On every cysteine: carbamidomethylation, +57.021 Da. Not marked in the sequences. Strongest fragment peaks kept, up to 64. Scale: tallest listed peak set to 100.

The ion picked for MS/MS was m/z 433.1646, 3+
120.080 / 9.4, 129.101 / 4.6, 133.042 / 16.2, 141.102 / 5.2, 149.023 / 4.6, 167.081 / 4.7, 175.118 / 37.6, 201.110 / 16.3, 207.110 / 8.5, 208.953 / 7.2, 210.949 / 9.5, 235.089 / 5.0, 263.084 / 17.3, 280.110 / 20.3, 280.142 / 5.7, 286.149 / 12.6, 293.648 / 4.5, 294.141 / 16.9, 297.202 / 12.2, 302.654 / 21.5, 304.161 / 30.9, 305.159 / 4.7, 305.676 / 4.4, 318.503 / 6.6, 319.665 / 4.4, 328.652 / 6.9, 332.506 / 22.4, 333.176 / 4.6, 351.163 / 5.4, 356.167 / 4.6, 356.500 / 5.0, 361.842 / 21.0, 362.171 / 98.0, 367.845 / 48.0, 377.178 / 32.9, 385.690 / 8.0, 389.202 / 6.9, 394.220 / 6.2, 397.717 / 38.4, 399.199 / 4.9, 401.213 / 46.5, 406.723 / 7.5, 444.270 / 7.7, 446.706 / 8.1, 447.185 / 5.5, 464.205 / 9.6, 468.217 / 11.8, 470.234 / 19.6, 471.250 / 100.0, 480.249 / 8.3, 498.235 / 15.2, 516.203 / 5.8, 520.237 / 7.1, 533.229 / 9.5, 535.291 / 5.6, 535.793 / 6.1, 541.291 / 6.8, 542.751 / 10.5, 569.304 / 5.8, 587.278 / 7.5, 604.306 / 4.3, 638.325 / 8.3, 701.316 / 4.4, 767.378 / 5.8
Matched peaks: 175.118 y(1), 304.161 y(2), 401.213 y(3), 201.110 y(3)++, 464.205 b(3), 286.149 y(2)-H2O, 470.234 y(4)-H3PO4, 569.304 y(5)-H3PO4, 446.706 y(7)-H3PO4++, 520.237 y(8)-H3PO4++, 533.229 b(4)-H3PO4, 133.042 a(1), 280.110 a(2), 120.080 imm. F, 305.159 y(2) iso1
First choice: CFRS[Phospho]VS[Phospho]PER
Probability correct: 0.99
PTMs: phosphorylation on S4 and phosphorylation on S6
Theoretical neutral mass: 1296.4723 Da
Precursor mass error: -0.3 ppm
Share of listed intensity explained: 27%
Cleavages seen: 4 of 8
Protein: Zinc finger protein 638 (ZNF638, Q14966)
Organism: Homo sapiens
Order not fixed by the main ion series: C1-R3, S4-S6

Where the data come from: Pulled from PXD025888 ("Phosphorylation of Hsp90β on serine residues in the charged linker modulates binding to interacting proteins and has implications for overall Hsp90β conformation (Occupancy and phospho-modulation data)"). The sample was taken from Homo sapiens. The instrument in this experiment was Orbitrap Fusion.